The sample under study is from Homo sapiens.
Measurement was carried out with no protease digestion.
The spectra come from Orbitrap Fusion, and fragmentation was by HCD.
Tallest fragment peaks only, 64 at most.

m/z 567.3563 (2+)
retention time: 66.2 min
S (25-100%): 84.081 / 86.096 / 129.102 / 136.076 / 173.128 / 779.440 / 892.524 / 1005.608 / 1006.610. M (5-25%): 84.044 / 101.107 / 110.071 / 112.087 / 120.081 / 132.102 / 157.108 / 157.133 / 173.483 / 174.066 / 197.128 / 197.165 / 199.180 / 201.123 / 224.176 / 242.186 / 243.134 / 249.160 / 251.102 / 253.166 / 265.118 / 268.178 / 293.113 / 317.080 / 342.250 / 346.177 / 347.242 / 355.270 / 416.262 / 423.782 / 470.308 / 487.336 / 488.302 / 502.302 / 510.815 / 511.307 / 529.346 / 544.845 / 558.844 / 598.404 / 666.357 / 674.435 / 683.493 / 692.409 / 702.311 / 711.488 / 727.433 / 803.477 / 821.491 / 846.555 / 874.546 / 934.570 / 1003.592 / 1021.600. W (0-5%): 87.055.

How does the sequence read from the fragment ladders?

The precursor ion (m/z 567.3563, charge 2+) has a neutral mass of 1132.698 Da.

y ladder (C-terminus first), start = water + proton (19.018):
y1 132.102: +113.084 = L/I
y3 416.262: +284.160 = perhaps Q + R (order unknown)
y4 529.346: +113.084 = L/I
y5 692.409: +163.063 = Y
y6 779.440: +87.031 = S
y7 892.524: +113.084 = L/I
y8 1005.608: +113.084 = L/I
Gap from the last y ion to MH+: 128.10 = K

b ions: N-terminus first, starting mass one proton (1.007):
b2 242.186: +241.179 = perhaps K + L/I (order unknown)
b3 355.270: +113.084 = L/I

These steps get as far as KLLSYL[gap 284.160]L, leaving the gaps open. Any L could be I.

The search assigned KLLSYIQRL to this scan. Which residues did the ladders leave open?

284.160 Da is QR, whose residues add up to 284.160.
The whole peptide comes to 1132.697 Da, against 1132.698 measured.

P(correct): 95%
Peak annotations:
84.081,Imm-K-NH3
86.096,Imm-L/I
892.524,y7
136.076,Imm-Y
779.440,y6
1006.610,y8 iso1
1005.608,y8
132.102,y1
692.409,y5
558.844,precursor-NH3++
242.186,b2
101.107,a1
84.044,Imm-Q-NH3
529.346,y4
112.087,Imm-R-NH3
224.176,b2-H2O
416.262,y3
355.270,b3
Likely interfering peptide: SLLRKIYEI/2 at m/z 567.85, with b2 201.123, b4 470.308, b5 598.404, b6 711.488, y6 821.491, b7 874.546, y7 934.570, b8 1003.592